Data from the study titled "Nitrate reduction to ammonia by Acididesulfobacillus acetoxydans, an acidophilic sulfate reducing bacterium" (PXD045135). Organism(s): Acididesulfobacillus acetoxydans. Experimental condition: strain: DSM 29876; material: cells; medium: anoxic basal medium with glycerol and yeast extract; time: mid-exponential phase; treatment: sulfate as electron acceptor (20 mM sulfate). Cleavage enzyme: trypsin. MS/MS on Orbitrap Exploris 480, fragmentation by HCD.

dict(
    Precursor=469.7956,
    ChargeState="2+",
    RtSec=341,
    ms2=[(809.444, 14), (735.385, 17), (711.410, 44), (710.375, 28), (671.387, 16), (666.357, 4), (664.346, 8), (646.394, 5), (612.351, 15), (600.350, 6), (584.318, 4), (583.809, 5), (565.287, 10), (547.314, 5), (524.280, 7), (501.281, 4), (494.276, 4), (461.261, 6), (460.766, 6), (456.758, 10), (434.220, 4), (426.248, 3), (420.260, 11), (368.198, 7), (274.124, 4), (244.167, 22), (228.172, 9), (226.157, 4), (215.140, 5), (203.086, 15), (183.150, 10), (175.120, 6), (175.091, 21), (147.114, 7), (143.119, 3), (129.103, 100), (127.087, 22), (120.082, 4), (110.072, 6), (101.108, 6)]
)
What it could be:
1) VKVSVHAAK [probable, 85%]
Theoretical neutral mass: 937.5709 Da | Error: +6.1 ppm | Explained intensity: 32% | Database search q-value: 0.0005 | From protein: Small ribosomal subunit protein uS3 (rpsC, A0A8S0XVA3) | Species: Acididesulfobacillus acetoxydans | Residues the ladder does not order: S4-V5, H6-A8
Annotated peaks: y1 = 147.114 | y4 = 426.248 | y6 = 612.351 | y8^2+ = 420.260 | b2 = 228.172 | y1-H2O = 129.103 | imm. K = 101.108 | imm. H = 110.072